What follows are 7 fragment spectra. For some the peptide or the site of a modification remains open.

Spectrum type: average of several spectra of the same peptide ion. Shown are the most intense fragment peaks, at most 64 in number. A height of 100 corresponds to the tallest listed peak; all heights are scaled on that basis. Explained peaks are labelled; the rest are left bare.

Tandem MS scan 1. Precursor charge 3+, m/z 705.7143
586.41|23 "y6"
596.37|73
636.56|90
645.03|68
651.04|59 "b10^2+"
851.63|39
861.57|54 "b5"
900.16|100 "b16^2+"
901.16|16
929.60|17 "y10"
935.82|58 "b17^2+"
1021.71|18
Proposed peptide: [iTRAQ8plex]-VLAIC[Carbamidomethyl]GPGNNGGDGLVAAR (60%)

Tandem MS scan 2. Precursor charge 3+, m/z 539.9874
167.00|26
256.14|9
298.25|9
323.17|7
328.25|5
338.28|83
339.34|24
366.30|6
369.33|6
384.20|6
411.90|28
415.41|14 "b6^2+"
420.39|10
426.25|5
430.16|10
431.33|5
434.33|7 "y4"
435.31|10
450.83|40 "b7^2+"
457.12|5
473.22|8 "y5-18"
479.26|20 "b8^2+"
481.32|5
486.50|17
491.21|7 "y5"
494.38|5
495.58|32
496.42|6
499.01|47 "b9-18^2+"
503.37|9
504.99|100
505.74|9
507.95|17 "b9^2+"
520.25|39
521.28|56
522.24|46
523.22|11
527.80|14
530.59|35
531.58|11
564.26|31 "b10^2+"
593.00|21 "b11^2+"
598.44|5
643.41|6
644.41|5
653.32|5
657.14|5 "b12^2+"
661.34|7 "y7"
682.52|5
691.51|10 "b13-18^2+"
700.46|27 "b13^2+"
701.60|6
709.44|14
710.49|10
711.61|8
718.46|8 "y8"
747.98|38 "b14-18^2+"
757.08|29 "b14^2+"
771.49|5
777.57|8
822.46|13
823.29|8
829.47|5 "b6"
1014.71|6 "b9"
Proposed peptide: [iTRAQ8plex]-VAILGAAGGIGQSLS (90%)
Order not shown by the fragments: V1-A6

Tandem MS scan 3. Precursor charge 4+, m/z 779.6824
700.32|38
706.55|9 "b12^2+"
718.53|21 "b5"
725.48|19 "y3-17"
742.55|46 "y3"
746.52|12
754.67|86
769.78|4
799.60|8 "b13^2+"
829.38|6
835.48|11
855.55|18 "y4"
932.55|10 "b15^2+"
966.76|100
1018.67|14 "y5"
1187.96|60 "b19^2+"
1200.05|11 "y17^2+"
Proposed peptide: [iTRAQ8plex]-GGSLVPLVGIDVWEHAYYLQYK[iTRAQ8plex] (60%)

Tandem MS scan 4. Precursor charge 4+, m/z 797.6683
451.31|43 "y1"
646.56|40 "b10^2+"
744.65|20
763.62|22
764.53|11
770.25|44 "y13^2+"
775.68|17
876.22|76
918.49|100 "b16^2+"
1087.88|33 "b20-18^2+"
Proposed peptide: [iTRAQ8plex]-STLAGHTGYVSTVAVSPDGSLC[Carbamidomethyl]ASGGK[iTRAQ8plex] (60%)

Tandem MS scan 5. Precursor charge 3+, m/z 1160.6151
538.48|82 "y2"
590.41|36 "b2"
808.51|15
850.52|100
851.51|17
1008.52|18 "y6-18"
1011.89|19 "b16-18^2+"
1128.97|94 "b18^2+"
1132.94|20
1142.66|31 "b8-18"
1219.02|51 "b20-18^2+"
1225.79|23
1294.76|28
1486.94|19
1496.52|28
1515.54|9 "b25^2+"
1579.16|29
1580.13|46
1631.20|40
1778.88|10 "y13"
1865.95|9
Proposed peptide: [iTRAQ8plex]-WVGSDPTLPAFLLNSHTDVVPFEDSK[iTRAQ8plex] (60%)

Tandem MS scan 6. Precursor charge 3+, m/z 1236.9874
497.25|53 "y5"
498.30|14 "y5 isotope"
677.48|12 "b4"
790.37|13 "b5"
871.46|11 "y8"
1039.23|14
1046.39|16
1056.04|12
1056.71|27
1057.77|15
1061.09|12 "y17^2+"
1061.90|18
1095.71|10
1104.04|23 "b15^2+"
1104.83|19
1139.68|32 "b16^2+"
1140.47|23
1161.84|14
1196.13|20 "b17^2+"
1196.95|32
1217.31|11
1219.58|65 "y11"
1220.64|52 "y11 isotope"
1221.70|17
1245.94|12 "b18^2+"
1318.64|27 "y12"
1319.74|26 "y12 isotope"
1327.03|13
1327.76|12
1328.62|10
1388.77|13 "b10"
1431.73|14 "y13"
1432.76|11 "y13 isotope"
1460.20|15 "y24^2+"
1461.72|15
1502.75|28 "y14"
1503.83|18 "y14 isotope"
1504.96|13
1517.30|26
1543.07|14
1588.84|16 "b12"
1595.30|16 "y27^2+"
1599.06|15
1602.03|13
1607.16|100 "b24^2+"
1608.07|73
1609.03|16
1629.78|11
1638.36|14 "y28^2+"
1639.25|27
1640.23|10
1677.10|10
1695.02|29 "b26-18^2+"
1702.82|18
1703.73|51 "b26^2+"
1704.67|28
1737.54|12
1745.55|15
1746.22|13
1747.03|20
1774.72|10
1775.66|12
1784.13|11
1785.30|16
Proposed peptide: [iTRAQ8plex]-ESGVINEQNLAESK[iTRAQ8plex]VALVYGQMNEPPGAR (99%)
Order not shown by the fragments: G3-V4, N6-L10, A11-E12, S13-V15, Y19-Q21, M22-E24, G27-R29

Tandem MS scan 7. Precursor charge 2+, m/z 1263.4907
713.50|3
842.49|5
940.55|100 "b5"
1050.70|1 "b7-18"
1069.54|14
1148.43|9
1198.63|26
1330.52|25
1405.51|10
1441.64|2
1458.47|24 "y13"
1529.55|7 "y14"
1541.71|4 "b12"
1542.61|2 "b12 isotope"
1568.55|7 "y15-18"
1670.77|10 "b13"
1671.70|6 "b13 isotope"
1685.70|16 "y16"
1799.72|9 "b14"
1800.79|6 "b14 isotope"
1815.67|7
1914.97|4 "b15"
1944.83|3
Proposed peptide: [iTRAQ8plex]-DYEEVGAEGGDDEEDEGEDY (85%)
Order not shown by the fragments: D1-E4, E8-D12, E16-Y20

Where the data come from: The sample derives from Arabidopsis thaliana. Spectra were acquired by CID fragmentation. Low-resolution MS/MS; allow 0.5 m/z on fragment masses.